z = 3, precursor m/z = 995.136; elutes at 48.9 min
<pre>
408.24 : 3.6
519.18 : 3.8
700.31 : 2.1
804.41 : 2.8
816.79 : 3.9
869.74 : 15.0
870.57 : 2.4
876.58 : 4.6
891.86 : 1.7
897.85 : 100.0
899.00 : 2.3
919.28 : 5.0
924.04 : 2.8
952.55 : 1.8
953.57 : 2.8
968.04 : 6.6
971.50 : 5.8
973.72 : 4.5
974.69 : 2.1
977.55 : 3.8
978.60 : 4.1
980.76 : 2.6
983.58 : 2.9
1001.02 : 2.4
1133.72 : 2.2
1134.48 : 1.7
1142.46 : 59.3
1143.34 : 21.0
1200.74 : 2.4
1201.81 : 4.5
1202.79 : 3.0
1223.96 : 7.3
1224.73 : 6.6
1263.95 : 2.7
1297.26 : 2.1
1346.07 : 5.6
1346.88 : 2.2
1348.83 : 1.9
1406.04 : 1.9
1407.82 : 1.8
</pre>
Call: EYPM[Oxidation]YPGEYVPAEHN[Deamidated]TLSSLRDELR (65%) / EYPM[Oxidation]YPGEYVPAEHNTLSSLRDELR picked at isotope +1 (10%)
A deamidated peptide is hard to tell from a heavier isotope of the unmodified one.
Labelled peaks for the first candidate:
* 869.74 = y15++
* 1001.02 = y17++
* 1142.46 = y20++
* 1223.96 = y21++
* 1346.07 = y23++
* 700.31 = b5
* 983.58 = b8
* 1133.72 = y20-H2O++
* 519.18 = b4-H2O
* 897.85 = b15++ or y23+++

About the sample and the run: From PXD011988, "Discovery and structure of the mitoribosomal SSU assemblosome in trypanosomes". Biological source: Trypanosoma brucei brucei TREU927. Reduction (TCEP), alkylation (iodoacetamide), Lys-C and trypsin digestion, Sep-Pak tC18 cleanup; LC-MS/MS on LTQ Orbitrap Elite, 120,000 resolution MS1, ion trap fragmentation. Conditions of this sample: strain: TREU927; material: affinity-purified mitoribosomal small subunit assembly intermediate. Digestion protease: trypsin. Data acquired on LTQ Orbitrap Elite. Fragment m/z values are accurate only to about 0.5.